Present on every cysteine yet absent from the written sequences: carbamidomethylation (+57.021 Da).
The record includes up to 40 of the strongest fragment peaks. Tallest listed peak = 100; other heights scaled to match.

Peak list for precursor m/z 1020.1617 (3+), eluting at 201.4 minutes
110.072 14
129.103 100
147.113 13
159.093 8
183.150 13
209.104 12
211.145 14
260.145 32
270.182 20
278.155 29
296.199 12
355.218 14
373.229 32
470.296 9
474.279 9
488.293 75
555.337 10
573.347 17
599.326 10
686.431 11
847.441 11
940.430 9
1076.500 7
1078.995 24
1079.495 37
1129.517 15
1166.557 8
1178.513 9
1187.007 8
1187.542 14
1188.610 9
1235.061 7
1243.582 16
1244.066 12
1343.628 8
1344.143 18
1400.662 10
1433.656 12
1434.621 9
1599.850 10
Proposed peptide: MKLTVIDTPGFGDHINNENCWQPIMK
Confidence: good, 90%
Alternatives: none
Mass error: +4.0 ppm | Protein match: Septin-9 (SEPTIN9, Q9UHD8) | Location: 356-381 | Species: Homo sapiens | Residues whose order the peaks leave open: M1-K2, P9-I15, N16-E18, N19-Q22, P23-I24
Annotated peaks:
m/z 110.072: imm(H)
m/z 129.103: y1-H2O
m/z 147.113: y1
m/z 159.093: imm(W)
m/z 183.150: internal PI-CO
m/z 211.145: internal PI
m/z 260.145: b2
m/z 278.155: y2
m/z 355.218: b3-H2O
m/z 373.229: b3
m/z 474.279: b4
m/z 488.293: y4
m/z 555.337: b5-H2O
m/z 573.347: b5
m/z 599.326: y5-NH3
m/z 686.431: b6
m/z 1076.500: y8
m/z 1078.995: y18++
m/z 1079.495: y18++ isotope
m/z 1129.517: y19++
m/z 1178.513: y20-NH3++
m/z 1187.542: y9-H2O
m/z 1235.061: y21-NH3++
m/z 1243.582: y21++
m/z 1343.628: y23++
m/z 1433.656: y11

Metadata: The sample originates from Homo sapiens. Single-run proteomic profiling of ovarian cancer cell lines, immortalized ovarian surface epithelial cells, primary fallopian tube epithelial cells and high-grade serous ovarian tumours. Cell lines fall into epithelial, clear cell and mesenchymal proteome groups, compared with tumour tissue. Experimental condition: material: cell line; strain: OVCA433. Digestion enzyme: trypsin. The peptide ions were fragmented by HCD.